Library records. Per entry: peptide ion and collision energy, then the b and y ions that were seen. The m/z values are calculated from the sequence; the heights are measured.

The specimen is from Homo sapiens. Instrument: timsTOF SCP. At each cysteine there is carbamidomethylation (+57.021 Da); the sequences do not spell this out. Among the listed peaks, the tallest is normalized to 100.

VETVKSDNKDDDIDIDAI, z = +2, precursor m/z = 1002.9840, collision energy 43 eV
318.1660 : 82% = y3, 330.1660 : 93% = b3, 429.2344 : 89% = b4, 431.2500 : 52% = y4, 546.2770 : 45% = y5
557.3293 : 55% = b5, 644.3614 : 36% = b6, 659.3610 : 36% = y6, 759.3883 : 10% = b7, 873.4312 : 55% = b8
889.4149 : 100% = y8, 1004.4418 : 83% = y9

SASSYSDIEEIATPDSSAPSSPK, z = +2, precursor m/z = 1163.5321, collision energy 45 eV
515.2824 : 100% = y5, 698.2628 : 19% = b7, 811.3469 : 72% = b8, 1073.5110 : 65% = y11, 1144.5481 : 81% = y12
1253.5532 : 58% = b12

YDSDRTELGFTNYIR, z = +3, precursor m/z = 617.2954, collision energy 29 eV
434.1776 : 80% = b7++, 451.2664 : 44% = y3, 490.7196 : 35% = b8++, 519.2303 : 100% = b9++, 565.3093 : 75% = y4
592.7646 : 67% = b10++, 637.2576 : 59% = b5, 643.2884 : 32% = b11++, 666.3569 : 96% = y5, 738.3053 : 46% = b6
742.8782 : 41% = y12++, 786.3943 : 47% = y13++, 813.4254 : 53% = y6, 843.9077 : 50% = y14++, 867.3479 : 29% = b7
870.4468 : 53% = y7, 980.4319 : 20% = b8, 983.5309 : 42% = y8, 1037.4535 : 22% = b9

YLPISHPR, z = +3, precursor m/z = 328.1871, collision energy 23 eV
272.1717 : 37% = y2, 353.7034 : 45% = y6++, 409.2306 : 16% = y3, 496.2627 : 100% = y4, 609.3467 : 27% = y5
706.3995 : 30% = y6

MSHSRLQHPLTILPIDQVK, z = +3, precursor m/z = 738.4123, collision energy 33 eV
420.7109 : 100% = b7++, 537.7667 : 100% = b9++, 602.3508 : 48% = y5, 618.8817 : 92% = y11++, 644.8326 : 73% = b11++
699.4036 : 53% = y6, 812.4876 : 45% = y7, 840.4145 : 41% = b7, 977.4734 : 33% = b8

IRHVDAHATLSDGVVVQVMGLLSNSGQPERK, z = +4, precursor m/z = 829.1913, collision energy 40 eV
415.2250 : 71% = b7++, 432.2565 : 74% = y3, 450.7436 : 75% = b8++, 501.2674 : 47% = b9++, 501.7518 : 11% = y9++
529.3093 : 60% = y4, 557.8094 : 38% = b10++, 601.3254 : 43% = b11++, 621.3467 : 37% = b5, 643.3466 : 60% = y12++
658.8389 : 99% = b12++, 687.3497 : 58% = b13++, 692.3839 : 27% = b6, 708.8668 : 49% = y13++, 736.8839 : 98% = b14++
758.4011 : 59% = y14++, 786.4181 : 58% = b15++, 801.4213 : 45% = y7, 822.4303 : 76% = y15++, 829.4427 : 100% = b7
835.9523 : 54% = b16++, 871.9645 : 65% = y16++, 899.9816 : 43% = b17++, 900.4799 : 44% = b8, 915.4643 : 32% = y8
921.4987 : 45% = y17++, 949.5157 : 51% = b18++, 1001.5275 : 49% = b9, 1002.4963 : 43% = y9, 1057.0571 : 57% = y20++
1100.0887 : 72% = b21++, 1100.5731 : 73% = y21++, 1115.5803 : 36% = y10, 1207.6390 : 42% = y23++

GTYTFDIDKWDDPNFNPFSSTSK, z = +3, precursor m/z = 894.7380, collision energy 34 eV
322.1397 : 35% = b3, 422.2245 : 34% = y4, 423.1874 : 34% = b4, 507.7482 : 100% = y9++, 509.2566 : 33% = y5
613.2960 : 75% = y11++, 670.8095 : 56% = y12++, 753.3777 : 12% = y7, 834.8625 : 61% = b14++, 867.4207 : 47% = y8
942.9236 : 43% = y16++, 965.4182 : 16% = b16++, 999.4656 : 11% = y17++, 1014.4891 : 33% = y9, 1056.9791 : 33% = y18++
1130.5133 : 78% = y19++, 1130.9948 : 53% = b19++, 1181.0371 : 17% = y20++, 1225.5847 : 33% = y11, 1340.6117 : 19% = y12